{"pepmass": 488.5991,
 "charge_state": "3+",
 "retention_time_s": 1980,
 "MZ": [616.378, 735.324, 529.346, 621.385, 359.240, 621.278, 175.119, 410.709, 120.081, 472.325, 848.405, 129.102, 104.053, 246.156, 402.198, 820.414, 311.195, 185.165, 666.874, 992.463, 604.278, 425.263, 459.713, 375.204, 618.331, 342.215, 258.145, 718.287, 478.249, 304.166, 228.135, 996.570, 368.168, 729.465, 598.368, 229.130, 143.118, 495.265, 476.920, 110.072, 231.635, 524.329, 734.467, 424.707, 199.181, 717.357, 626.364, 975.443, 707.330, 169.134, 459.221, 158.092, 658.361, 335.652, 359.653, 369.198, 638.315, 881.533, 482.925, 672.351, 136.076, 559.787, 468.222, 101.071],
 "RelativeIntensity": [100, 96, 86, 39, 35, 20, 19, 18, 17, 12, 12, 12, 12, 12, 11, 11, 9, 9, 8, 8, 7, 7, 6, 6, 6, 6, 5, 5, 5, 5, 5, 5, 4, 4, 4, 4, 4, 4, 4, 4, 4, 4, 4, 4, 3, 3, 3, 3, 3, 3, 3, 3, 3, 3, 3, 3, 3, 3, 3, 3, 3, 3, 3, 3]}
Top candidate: MARFDNLSGLLAR, near certain, 99%
Chemical formula: C63H106N20O18S | Monoisotopic mass: 1462.7715 Da | Error: +2.7 ppm | Cleavages seen: 9 of 12 | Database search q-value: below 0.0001 | Source protein: Nicotinate-nucleotide adenylyltransferase (Amuc_2124, B2UPQ5) | Position in protein: 322-334 | Observed mass: 1462.775 Da
Ion assignments: 104.05: immonium M; 120.08: immonium F; 158.09: y1-NH3; 175.12: y1; 228.14: internal NL; 229.13: y2-NH3; 246.16: y2; 258.15: internal LSG; 342.22: y3-NH3; 359.24: y3; 359.65: b6-NH3++; 368.17: b6++; 424.71: b7++; 459.22: b8-H2O++; 459.71: b8-NH3++; 468.22: b8++; 472.33: y4; 482.93: precursor-NH3+++; 529.35: y5; 598.37: y6-H2O; 616.38: y6; 621.28: b5; 658.36: y12-NH3++; 666.87: y12++; 707.33: a6; 729.47: y7; 735.32: b6; 820.41: a7; 848.41: b7; 975.44: b9-NH3; 992.46: b9
Probably co-isolated: LVQEDFLPVLHR (3+), giving 425.26: y3; 524.33: y4; 621.39: y5; 734.47: y6; 881.53: y7

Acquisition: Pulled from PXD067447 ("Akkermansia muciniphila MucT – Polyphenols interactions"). This one is from Akkermansia muciniphila ATCC BAA-835. Experimental condition: strain: MucT (ATCC BAA-835); material: cells; medium: basal medium; treatment: vehicle control; time: 12 h. Cleavage enzyme: trypsin. Instrument used: Orbitrap Exploris 480. Fragmentation used: HCD.